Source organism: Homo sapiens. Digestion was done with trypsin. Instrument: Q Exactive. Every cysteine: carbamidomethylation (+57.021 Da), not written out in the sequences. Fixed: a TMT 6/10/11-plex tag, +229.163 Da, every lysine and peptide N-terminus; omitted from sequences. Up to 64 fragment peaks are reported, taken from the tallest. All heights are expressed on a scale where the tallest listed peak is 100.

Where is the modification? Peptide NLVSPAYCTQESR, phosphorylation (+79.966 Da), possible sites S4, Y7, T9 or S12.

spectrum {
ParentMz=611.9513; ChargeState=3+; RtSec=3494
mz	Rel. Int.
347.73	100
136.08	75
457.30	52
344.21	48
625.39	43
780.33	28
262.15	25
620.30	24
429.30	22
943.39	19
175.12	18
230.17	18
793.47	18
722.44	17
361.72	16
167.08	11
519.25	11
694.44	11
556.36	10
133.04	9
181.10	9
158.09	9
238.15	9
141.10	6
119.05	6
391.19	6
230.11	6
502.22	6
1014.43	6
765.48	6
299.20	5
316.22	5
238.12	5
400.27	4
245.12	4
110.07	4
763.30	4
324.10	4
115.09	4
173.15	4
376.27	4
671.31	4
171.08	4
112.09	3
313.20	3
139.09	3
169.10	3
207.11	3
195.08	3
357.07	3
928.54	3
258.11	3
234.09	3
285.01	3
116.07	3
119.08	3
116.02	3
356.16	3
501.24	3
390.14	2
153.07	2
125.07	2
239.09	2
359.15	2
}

Answer: S4 (NLVS(ph)PAYCTQESR). What is seen for y7 at 943.39 and y8 at 1014.43 fits S4 and does not fit Y7. Looking at y5 at 620.30, y6 at 780.33 and y7 at 943.39, the match is with S4, not with T9. S4, not S12, is consistent with y2 at 262.15, y5 at 620.30 and y6 at 780.33.

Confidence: firm, 99%
Assignments:
- 112.09: imm. R-17
- 133.04: imm. C(cam)
- 136.08: imm. Y
- 141.10: internal PA-28
- 158.09: y1-17
- 169.10: internal PA
- 175.12: y1
- 230.11: internal TQ
- 230.17: cleaved tag
- 245.12: y2-17
- 258.11: internal QE
- 262.15: y2
- 316.22: a1
- 324.10: internal YC
- 344.21: b1
- 359.15: internal TQE
- 390.14: internal CTQ
- 391.19: y3
- 429.30: a2
- 457.30: b2
- 501.24: y4-18
- 502.22: y4-17
- 519.25: y4
- 556.36: b3
- 620.30: y5
- 625.39: b4-98
- 722.44: b5-98
- 763.30: y6-17
- 780.33: y6
- 793.47: b6-98
- 943.39: y7
- 1014.43: y8